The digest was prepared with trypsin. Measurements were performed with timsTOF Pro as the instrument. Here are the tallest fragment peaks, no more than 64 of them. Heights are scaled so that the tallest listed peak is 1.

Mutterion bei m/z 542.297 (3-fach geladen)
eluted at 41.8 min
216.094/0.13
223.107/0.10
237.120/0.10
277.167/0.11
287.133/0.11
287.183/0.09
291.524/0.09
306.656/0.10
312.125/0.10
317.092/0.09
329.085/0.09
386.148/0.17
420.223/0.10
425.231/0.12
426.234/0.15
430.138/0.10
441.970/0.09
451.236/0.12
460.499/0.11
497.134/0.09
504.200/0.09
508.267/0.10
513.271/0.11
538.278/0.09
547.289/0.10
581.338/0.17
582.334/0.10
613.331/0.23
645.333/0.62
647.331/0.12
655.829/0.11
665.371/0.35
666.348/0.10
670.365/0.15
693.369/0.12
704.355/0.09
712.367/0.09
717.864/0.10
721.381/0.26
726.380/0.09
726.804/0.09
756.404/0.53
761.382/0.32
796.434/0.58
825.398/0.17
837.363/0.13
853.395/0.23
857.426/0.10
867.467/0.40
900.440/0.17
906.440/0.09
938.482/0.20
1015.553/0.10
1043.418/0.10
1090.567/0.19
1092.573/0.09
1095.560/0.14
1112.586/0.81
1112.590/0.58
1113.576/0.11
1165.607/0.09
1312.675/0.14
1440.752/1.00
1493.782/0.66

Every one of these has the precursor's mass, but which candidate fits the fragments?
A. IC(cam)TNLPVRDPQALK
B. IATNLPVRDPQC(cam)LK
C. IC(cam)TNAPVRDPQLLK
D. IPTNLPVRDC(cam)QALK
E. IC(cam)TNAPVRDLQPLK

Best fit: B

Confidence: almost certain
Peak identities:
287.133  int ATN
386.148  int PQC(cam)
420.223  y3
426.234  int TNLP
508.267  y8++
613.331  y10++
645.333  y5
670.365  y11++
712.367  y12-NH3++
756.404  y13++
1015.553  y8
1095.560  y9-NH3
1112.590  y9
1440.752  y12
1493.782  y13-H2O